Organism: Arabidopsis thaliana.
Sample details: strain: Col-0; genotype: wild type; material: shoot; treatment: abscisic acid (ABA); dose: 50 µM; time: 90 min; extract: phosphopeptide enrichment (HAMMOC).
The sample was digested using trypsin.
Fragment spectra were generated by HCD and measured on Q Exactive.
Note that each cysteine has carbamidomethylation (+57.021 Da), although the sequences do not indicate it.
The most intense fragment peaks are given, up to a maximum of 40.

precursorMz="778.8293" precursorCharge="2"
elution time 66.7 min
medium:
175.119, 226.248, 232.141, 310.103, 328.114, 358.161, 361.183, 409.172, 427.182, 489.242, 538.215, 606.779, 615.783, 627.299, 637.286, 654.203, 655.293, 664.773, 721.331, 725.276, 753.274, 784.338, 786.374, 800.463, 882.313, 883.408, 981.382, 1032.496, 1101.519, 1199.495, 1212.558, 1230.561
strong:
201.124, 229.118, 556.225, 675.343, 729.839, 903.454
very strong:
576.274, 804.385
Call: DIES(+79.97)EVEVSQEGR (99%)
Mods: phosphorylation on S4
Calculated mass: 1555.6403 Da
Mass error: +2.4 ppm
Intensity explained: 89%
Bonds covered: 11 of 12
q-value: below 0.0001
Observed mass: 1555.644 Da
Stretches of unproven order: D1-I2
Labelled peaks: 175.119 = y1 +R, 232.141 = y2 +G, 361.183 = y3 +E, 489.242 = y4 +Q, 576.274 = y5 +S, 675.343 = y6 +V, 804.385 = y7 +E, 903.454 = y8 +V, 1032.496 = y9 +E, 1199.495 = y10 +S(+79.97), 664.773 = y11(2+) +E, 229.118 = b2 +DI, 358.161 = b3 +E, 654.203 = b5 +S(+79.97)E, 753.274 = b6 +V, 882.313 = b7 +E, 981.382 = b8 +V, 786.374 = y7-18, 1101.519 = y10-98, 1230.561 = y11-98, 615.783 = y11-98(2+), 427.182 = b4-98, 556.225 = b5-98, 655.293 = b6-98, 784.338 = b7-98, 883.408 = b8-98, 201.124 = a2, 725.276 = a6, 729.839 = p-98(2+)